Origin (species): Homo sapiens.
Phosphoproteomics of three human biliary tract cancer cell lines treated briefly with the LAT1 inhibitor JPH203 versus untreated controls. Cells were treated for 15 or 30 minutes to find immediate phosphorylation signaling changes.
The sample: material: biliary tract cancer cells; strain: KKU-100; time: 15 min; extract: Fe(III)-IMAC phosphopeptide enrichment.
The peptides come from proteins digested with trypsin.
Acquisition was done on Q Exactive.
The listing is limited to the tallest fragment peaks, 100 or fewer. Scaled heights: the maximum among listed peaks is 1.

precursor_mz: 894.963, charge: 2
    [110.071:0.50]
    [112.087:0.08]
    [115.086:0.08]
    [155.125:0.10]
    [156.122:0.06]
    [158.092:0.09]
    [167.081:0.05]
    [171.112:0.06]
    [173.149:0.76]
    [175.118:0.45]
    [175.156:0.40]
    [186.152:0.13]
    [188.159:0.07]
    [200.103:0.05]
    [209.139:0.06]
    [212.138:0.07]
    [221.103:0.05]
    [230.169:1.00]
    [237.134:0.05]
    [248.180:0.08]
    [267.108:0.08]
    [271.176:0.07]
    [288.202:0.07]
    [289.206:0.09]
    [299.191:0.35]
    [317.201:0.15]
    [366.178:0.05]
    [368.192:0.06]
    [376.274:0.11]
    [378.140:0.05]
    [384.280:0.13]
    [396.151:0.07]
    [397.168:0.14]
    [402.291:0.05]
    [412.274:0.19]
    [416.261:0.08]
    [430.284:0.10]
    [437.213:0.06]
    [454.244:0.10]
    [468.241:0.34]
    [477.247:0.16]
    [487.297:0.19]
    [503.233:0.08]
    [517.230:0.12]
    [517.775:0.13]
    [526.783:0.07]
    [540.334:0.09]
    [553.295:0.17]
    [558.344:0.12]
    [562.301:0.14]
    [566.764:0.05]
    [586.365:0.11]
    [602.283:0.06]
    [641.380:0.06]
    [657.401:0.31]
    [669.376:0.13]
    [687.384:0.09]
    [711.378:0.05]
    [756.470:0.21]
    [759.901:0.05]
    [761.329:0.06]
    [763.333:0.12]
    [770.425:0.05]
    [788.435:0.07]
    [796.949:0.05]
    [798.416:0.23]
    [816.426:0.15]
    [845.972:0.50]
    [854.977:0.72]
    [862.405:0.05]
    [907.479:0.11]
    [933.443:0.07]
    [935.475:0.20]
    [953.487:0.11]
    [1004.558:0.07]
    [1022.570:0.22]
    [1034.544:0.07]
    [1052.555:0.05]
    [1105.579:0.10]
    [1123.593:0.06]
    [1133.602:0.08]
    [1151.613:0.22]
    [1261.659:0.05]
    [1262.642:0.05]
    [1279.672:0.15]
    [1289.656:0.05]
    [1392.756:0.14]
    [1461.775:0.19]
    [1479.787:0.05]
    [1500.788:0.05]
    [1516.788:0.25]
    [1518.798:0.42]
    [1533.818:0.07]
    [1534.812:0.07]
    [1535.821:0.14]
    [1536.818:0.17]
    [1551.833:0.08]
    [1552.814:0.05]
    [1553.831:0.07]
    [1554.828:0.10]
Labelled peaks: 175.12 is y1 +R, 288.20 is y2 +L, 416.26 is y3 +Q, 487.30 is y4 +A, 586.37 is y5 +V, 657.40 is y6 +A, 756.47 is y7 +V, 1022.57 is y9 +EH, 1151.61 is y10 +E, 1279.67 is y11 +Q, 1392.76 is y12 +L, 397.17 is b1 +[+229.1629]-S[+79.9663], 517.23 is b6²⁺, 566.76 is b7²⁺ +V, 602.28 is b8²⁺ +A, 158.09 is y1-NH3, 271.18 is y2-NH3, 1004.56 is y9-H2O, 1133.60 is y10-H2O, 1261.66 is y11-H2O, 1262.64 is y11-NH3, 412.27 is b2-H3PO4, 540.33 is b3-H3PO4, 669.38 is b4-H3PO4, 798.42 is b5-H3PO4, 935.48 is b6-H3PO4, 468.24 is b6-H3PO4²⁺, 1034.54 is b7-H3PO4, 517.78 is b7-H3PO4²⁺, 1105.58 is b8-H3PO4, 553.30 is b8-H3PO4²⁺, 845.97 is p-H3PO4²⁺, 366.18 is internal-EHV, 378.14 is internal-EEH-H2O, 396.15 is internal-EEH, 437.21 is internal-EHVA, 110.07 is imm. H, 112.09 is imm. R-NH3, 230.17 is tag ion
Putative peptide: [+229.1629]-S[+79.9663]LQEEHVAVAQLR
How sure: almost certain, 99%
Backbone bonds with an ion: 11 of 12 | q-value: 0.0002 | From protein: Plectin (PLEC, Q15149) | Protein's organism: Homo sapiens